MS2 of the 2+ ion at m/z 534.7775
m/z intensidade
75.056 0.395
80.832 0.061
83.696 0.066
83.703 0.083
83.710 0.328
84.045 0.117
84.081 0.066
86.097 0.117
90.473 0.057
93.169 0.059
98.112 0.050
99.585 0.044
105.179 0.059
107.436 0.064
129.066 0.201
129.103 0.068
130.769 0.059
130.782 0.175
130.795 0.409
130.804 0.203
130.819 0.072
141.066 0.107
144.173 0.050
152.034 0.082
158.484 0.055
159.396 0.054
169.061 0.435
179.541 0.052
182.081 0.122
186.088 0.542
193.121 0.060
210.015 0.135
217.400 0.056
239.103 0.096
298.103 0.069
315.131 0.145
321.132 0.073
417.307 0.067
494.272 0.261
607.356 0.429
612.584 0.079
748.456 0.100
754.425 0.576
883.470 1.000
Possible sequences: {"GQEFIRVGY": "high"}
Modifications: none; Elemental formula: C49H73N13O14; Theoretical neutral mass: 1067.5400 Da; Bonds covered: 6 of 8; Neutral mass: 1067.540 Da
Ion assignments: {"immonium E-18": 84.045, "immonium L/I": 86.097, "b2-17": 169.061, "y1": 182.081, "b2": 186.088, "y2": 239.103, "b3-17": 298.103, "b3": 315.131, "y4": 494.272, "y5": 607.356, "y6": 754.425, "y7": 883.470}

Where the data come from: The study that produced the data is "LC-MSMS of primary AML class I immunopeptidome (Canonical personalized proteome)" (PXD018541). The sample comes from Homo sapiens. Recorded for this sample: material: leukemic blasts; clinical group: acute myeloid leukemia; extract: MHC class I peptides. The workflow contained no protease digestion step. Instrument = Q Exactive HF.